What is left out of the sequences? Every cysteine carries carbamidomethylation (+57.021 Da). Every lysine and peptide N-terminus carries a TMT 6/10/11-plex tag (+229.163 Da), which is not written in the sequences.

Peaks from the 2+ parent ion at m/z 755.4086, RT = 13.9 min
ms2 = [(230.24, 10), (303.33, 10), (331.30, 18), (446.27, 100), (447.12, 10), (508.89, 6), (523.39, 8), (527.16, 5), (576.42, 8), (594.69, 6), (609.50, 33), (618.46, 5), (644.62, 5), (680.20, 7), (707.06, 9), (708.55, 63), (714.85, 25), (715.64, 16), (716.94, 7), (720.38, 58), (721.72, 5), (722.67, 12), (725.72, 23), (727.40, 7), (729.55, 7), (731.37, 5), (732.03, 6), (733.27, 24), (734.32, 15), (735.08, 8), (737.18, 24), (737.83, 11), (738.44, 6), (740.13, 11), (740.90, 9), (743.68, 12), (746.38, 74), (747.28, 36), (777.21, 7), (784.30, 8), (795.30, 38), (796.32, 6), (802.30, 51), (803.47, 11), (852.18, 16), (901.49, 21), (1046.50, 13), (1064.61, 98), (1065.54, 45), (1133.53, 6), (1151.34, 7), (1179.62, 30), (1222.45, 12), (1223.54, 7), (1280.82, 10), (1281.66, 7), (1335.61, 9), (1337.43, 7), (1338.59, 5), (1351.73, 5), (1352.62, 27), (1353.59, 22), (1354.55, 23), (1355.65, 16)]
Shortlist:
1. TDYVSPTASALR | 0.99
Formula: C63[13C]4H109N16[15N]O22
Monoisotopic mass: 1508.8038 Da
Matched intensity: 54%
Bond coverage: 8 of 11
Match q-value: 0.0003
Neutral mass: 1508.803 Da
Matched peaks: y6 618.46, y8 802.30, y9 901.49, y10 1064.61, y11 1179.62, b1 331.30, b3 609.50, b4 708.55, b5 795.30, b10 1222.45, b11 1335.61, b9-H2O 1133.53, a1 303.33, y4 or b2 446.27, b8-H2O or y10-H2O 1046.50, parent-H2O(2+) 746.38, b5 M+1 796.32, y8 M+1 803.47, y10 M+1 1065.54, b10 M+1 1223.54

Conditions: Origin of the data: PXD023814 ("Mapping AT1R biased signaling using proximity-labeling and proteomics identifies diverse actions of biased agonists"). The biological source of the sample is Homo sapiens. Recorded for this sample: material: cells (streptavidin-enriched proximity-labeled proteins); genotype: doxycycline-inducible AT1R-APEX overexpression; extract: biotin-streptavidin enrichment; method: TMT multiplexed labeling, Orbitrap. Digest: trypsin. These are CID spectra. Fragment m/z values are accurate only to about 0.5.